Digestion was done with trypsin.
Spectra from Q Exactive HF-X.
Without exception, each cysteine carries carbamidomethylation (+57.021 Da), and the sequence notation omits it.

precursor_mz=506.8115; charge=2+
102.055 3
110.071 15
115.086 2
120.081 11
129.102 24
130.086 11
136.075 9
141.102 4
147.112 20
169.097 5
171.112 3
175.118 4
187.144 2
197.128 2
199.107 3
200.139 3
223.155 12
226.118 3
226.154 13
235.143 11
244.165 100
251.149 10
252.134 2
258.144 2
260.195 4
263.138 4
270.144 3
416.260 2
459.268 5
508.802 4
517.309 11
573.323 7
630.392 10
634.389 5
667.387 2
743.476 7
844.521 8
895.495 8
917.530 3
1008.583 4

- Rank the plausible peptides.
  APTLLTVAAR, probability 0.99

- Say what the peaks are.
  141.102  a2
169.097  b2
175.118  y1
252.134  b3-H2O
270.144  b3
416.260  y4
517.309  y5
630.392  y6
743.476  y7
844.521  y8

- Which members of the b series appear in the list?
  b2 and b3.